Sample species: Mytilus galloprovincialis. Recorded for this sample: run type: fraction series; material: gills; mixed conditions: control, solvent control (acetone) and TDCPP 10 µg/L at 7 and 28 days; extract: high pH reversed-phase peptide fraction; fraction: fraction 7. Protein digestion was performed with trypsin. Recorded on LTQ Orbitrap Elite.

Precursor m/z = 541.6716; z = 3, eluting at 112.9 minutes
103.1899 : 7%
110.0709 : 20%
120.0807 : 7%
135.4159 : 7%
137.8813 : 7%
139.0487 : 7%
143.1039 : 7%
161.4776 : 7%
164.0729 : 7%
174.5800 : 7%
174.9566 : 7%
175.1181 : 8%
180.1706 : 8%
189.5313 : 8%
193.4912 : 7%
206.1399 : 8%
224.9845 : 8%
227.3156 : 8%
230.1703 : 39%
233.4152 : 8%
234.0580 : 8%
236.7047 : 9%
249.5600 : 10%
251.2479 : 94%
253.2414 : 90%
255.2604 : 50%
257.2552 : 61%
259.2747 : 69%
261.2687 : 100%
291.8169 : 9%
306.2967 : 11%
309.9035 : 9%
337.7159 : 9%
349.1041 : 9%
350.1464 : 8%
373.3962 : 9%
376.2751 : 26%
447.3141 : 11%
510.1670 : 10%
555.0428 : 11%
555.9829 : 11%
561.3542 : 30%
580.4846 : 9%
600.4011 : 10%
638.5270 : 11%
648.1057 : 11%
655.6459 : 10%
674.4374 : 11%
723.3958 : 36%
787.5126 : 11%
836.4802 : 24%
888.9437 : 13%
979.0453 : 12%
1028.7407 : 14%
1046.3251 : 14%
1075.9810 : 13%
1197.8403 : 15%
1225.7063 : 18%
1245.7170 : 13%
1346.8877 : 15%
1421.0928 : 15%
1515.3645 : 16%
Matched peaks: 110.0709 immonium H, 230.1703 tag ion, 376.2751 y1, 447.3141 y2, 561.3542 y3, 674.4374 y4, 723.3958 b4, 836.4802 b5
Top hit: [+229.1629]-HLNELILNAK[+229.1629] (prob. 90%)
Mods: a TMT 6/10/11-plex tag on the N-terminus and a TMT 6/10/11-plex tag on K10
Error: +0.5 ppm
Backbone bonds with an ion: 6 of 9
Protein match: Cilia- and flagella-associated protein 45 (MGAL_10B036346, A0A8B6EZW6)
Residues: 203-212
Measured neutral mass: 1621.993 Da